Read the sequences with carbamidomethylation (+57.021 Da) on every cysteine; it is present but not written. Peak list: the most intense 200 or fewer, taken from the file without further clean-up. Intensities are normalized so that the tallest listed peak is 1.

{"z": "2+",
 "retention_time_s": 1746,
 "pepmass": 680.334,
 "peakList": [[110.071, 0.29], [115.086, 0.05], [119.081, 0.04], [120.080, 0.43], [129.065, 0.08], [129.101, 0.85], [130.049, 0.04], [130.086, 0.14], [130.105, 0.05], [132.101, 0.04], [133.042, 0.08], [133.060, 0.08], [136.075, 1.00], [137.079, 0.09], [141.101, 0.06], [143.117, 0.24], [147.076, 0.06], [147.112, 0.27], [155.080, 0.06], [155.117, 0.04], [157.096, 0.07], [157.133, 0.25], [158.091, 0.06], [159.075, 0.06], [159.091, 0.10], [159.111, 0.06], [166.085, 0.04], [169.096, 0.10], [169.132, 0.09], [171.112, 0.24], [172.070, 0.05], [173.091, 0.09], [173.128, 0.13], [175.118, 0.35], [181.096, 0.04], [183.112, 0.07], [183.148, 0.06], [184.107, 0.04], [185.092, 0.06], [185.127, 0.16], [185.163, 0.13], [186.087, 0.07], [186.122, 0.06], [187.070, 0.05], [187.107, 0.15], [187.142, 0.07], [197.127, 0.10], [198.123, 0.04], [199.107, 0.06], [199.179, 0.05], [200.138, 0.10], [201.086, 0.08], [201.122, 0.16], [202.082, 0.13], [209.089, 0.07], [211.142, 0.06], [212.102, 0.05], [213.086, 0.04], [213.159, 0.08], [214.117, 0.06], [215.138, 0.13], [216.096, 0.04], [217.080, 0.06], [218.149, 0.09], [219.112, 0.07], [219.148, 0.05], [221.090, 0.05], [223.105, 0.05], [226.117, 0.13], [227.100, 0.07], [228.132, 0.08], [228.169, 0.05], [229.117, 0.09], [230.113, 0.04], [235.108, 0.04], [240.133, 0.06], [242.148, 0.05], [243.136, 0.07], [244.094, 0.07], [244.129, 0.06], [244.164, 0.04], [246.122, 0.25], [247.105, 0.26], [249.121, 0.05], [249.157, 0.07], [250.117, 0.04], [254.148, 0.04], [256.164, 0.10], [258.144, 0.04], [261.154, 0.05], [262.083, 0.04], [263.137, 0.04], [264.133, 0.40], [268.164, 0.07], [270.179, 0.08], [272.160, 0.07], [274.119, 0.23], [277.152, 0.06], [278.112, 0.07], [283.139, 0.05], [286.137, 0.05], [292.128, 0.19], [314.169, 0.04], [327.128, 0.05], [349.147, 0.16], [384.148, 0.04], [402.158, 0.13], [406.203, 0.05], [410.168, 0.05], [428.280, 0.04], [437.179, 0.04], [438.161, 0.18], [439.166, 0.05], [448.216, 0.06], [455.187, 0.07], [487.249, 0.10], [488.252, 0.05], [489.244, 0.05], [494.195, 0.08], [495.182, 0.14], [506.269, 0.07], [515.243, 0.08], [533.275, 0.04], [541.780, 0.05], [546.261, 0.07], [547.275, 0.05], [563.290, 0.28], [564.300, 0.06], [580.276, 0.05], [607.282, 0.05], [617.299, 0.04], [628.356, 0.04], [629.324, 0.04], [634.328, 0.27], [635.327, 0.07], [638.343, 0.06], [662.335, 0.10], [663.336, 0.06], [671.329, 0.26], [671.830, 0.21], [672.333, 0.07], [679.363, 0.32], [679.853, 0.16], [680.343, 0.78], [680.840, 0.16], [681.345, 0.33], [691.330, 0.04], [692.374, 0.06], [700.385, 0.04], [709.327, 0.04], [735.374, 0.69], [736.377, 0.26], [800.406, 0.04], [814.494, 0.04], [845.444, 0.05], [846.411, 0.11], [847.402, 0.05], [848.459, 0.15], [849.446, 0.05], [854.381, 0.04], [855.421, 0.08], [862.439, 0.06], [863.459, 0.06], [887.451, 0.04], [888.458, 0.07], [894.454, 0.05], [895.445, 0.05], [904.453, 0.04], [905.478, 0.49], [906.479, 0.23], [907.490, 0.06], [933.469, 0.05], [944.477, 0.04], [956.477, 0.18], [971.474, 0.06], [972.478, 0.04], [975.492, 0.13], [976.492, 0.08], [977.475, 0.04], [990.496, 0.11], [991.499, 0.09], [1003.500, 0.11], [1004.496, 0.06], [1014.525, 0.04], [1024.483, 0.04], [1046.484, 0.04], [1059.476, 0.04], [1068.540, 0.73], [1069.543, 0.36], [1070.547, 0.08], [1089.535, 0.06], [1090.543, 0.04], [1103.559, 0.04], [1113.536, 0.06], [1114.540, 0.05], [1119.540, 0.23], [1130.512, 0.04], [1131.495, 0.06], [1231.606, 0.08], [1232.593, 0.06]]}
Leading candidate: QYYGITAGPAYR (moderate); else QYYGLTAGPAYR (very low)
The I/L forms fit the peaks equally well.
Precursor neutral mass: 1358.653 Da
Assignments, taking the likeliest candidate:
Y immonium: 136.08
y10: 1068.54
y7: 735.37
y9: 905.48
a2: 264.13
y10 13C: 1069.54
y1: 175.12
y5: 563.29
y6: 634.33
parent-H2O²⁺: 671.33
y7 13C: 736.38
b2-H2O: 274.12
y9 13C: 906.48
parent-H2O²⁺ 13C: 671.83
b2: 292.13
b3-NH3: 438.16
y8: 848.46
b4-NH3: 495.18
AGP internal: 226.12
Y immonium 13C: 137.08
y10 13C2: 1070.55
y11: 1231.61
parent-H2O²⁺ 13C2: 672.33
y9-NH3: 888.46
y6 13C: 635.33
y5-NH3: 546.26
GIT internal: 272.16
b3: 455.19
y4: 506.27
y1-NH3: 158.09
b3-NH3 13C: 439.17
b5-H2O: 607.28
y4-NH3: 489.24
TAG-H2O internal: 212.10
GIT-H2O internal: 254.15
TAG internal: 230.11
b3-H2O: 437.18
y6-NH3: 617.30

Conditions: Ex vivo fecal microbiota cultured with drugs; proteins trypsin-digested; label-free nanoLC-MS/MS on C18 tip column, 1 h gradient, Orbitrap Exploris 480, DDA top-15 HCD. Sample details: organism: human gut metagenome; material: feces (ex vivo cultured gut microbiota). The proteins underwent trypsin digestion. Instrument: Orbitrap Exploris 480, HCD.